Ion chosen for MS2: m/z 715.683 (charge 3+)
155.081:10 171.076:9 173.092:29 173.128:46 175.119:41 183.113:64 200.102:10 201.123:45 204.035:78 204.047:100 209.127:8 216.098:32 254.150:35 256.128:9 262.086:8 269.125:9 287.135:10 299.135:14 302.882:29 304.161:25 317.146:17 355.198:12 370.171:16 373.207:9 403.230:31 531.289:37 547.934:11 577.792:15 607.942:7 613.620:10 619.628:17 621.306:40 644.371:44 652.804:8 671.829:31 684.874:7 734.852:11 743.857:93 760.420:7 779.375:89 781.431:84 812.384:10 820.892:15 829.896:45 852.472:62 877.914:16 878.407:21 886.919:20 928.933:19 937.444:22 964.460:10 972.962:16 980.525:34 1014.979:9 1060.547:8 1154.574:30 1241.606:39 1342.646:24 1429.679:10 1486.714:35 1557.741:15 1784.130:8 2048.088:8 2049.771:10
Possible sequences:
#1 VTATNTAGSTSC[Propionamide]QAHLQVER (90%)
Modified residues: propionamide on C12 | Chemical formula: C86H145N29O33S | Share of listed intensity explained: 78% | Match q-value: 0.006 | Protein: Titin (Ttn, A2ASS6) | Position in protein: 33656-33675 | Measured neutral mass: 2144.027 Da | Residues whose order the peaks leave open: V1-T2
What each peak is:
- int(TA-H2O), 155.081
- int(TA), 173.092
- a2, 173.128
- y1, 175.119
- b2-H2O, 183.113
- int(QA), 200.102
- b2, 201.123
- int(TN), 216.098
- b3-H2O, 254.150
- int(SC[Propionamide]), 262.086
- y2-NH3, 287.135
- int(TNT-H2O), 299.135
- y2, 304.161
- int(TNT), 317.146
- b4-H2O, 355.198
- b4, 373.207
- y3, 403.230
- y4, 531.289
- y9^2, 577.792
- y10^2, 621.306
- y5, 644.371
- y11^2, 671.829
- y13-H2O^2, 734.852
- y13^2, 743.857
- y14^2, 779.375
- y6, 781.431
- y15-H2O^2, 820.892
- y15^2, 829.896
- y7, 852.472
- y16-H2O^2, 877.914
- y16-NH3^2, 878.407
- y16^2, 886.919
- y17-NH3^2, 928.933
- y17^2, 937.444
- y18^2, 972.962
- y8, 980.525
- y19-NH3^2, 1014.979
- y9, 1154.574
- y10, 1241.606
- y11, 1342.646
- y12, 1429.679
- y13, 1486.714
- y14, 1557.741

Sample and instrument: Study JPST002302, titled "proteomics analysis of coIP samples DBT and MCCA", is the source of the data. The sample is from Mus musculus. Conditions of this sample: treatment: IgG control pull-down. Digestion enzyme: trypsin. For these measurements the instrument was Q Exactive and fragmentation was done by HCD.